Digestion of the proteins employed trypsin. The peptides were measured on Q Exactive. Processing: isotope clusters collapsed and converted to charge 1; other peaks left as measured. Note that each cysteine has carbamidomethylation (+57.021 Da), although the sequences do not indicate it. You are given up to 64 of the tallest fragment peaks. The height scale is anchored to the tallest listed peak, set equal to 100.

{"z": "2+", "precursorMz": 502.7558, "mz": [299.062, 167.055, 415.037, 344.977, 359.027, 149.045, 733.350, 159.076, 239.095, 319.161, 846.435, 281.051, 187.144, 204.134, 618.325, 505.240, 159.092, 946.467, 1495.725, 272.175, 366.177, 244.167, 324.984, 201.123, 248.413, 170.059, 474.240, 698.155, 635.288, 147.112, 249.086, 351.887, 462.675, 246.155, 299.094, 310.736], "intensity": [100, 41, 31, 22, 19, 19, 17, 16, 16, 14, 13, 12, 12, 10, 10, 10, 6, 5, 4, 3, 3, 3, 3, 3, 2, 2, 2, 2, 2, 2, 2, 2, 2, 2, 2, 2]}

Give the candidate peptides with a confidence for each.
SALDLWN[Deamidated]GK (very strong)

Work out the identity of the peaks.
m/z 147.112: y1
m/z 204.134: y2
m/z 319.161: y3
m/z 505.240: y4
m/z 618.325: y5
m/z 733.350: y6
m/z 846.435: y7
m/z 159.076: b2
m/z 244.167: a3
m/z 159.092: immonium W

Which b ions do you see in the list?
b2.

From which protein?
Isoleucine--tRNA ligase, cytoplasmic (iars-1, Q21926), residues 1104 to 1112.

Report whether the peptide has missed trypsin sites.
None were missed.

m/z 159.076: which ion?
The m/z 159.076 peak is b2, meaning the first 2 residues (SA), charge 1+.